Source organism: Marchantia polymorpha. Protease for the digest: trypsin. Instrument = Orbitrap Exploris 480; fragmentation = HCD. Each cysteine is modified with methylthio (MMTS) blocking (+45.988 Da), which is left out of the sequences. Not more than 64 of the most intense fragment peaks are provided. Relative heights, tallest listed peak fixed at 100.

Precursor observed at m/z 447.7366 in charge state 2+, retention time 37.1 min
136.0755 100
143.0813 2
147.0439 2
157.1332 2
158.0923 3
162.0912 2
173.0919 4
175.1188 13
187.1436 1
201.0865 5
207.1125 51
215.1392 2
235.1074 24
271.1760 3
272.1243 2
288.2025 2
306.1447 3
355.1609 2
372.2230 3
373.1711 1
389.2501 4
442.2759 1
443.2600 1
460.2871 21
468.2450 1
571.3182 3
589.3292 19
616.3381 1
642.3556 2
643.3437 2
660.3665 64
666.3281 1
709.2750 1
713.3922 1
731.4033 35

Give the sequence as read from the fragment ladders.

The neutral mass calculated from the precursor m/z 447.7366 and charge 2+ is 893.459 Da.

y ions: C-terminus first, starting mass water plus a proton (19.018):
y1 175.1188: +156.1010 = R
y2 288.2025: +113.0837 = L/I
y3 389.2501: +101.0476 = T
y4 460.2871: +71.0370 = A
y5 589.3292: +129.0421 = E
y6 660.3665: +71.0373 = A
y7 731.4033: +71.0368 = A
What remains between the final y ion and the whole peptide (MH+)? 163.06 = Y

b series (read from the N-terminus; start 1.007, a proton):
b2 235.1074: +234.1001 = possibly A + Y, or F + S, or H + P (order not shown)
b3 306.1447: +71.0373 = A

Spectrum assigned to YAAEATLR (calc. 893.461 Da). The steps do not tell L from I, so the letters chosen there are not shown by the ladders.

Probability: 0.99
Assigned peaks: y1 +R (175.1188), y2 +L (288.2025), y3 +T (389.2501), y4 +A (460.2871), y5 +E (589.3292), y6 +A (660.3665), y7 +A (731.4033), b2 +YA (235.1074), b3 +A (306.1447), y1-NH3 (158.0923), y2-NH3 (271.1760), y3-NH3 (372.2230), y4-H2O (442.2759), y4-NH3 (443.2600), y5-H2O (571.3182), y6-H2O (642.3556), y6-NH3 (643.3437), y7-H2O (713.3922), a2 (207.1125), internal AA (143.0813), internal AT (173.0919), internal TL-CO (187.1436), internal AE (201.0865), internal TL (215.1392), internal AAE (272.1243), internal AEAT (373.1711), Y immonium (136.0755)